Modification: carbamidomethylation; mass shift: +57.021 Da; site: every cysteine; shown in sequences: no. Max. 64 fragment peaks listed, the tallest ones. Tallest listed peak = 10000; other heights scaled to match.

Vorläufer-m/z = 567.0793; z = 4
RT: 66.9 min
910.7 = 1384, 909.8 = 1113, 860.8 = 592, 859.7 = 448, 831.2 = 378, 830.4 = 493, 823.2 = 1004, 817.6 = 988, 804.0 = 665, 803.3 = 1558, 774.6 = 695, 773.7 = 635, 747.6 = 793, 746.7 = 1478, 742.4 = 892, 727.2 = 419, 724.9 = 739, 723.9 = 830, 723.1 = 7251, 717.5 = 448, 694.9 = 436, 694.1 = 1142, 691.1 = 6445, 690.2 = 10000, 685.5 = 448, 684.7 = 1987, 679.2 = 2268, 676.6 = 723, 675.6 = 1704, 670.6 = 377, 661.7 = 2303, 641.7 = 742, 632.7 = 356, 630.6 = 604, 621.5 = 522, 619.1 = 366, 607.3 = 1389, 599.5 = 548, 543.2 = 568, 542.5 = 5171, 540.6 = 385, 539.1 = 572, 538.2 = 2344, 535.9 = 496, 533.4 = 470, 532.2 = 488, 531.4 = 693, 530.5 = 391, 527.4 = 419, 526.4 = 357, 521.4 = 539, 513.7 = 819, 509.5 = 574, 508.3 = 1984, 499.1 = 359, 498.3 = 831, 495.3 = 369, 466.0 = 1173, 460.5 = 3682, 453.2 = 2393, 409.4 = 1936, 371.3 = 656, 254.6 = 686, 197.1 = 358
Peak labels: 371.3: y3+ +VPR; 508.3: y4+ +H; 621.5: y5+ +L; 817.6: y7+ +PV; 409.4: y7++; 466.0: y8++ +L; 690.2: y12++; 460.5: y12+++; 746.7: y13++ +L; 498.3: y13+++; 803.3: y14++ +I; 607.3: y16+++ +TL; 661.7: y17+++ +Y; 723.1: y19+++ +PS; 197.1: b2+ +VP; 774.6: b7+; 823.2: b15++; 509.5: y4+ isotope
Match: VPSYTLILPSLELPVLHVPR with a sodium ion in place of a proton (+21.982 Da); the site is not settled - good, 90%
Protein: Apolipoprotein B-100 (APOB, P04114); Residues: 3292-3311

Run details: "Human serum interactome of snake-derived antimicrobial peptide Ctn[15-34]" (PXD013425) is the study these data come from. The biological material was derived from Homo sapiens. The proteins underwent trypsin digestion. Mass spectrometer LTQ Orbitrap Velos, fragmentation CID. The fragment scans are low resolution (about ±0.5 m/z).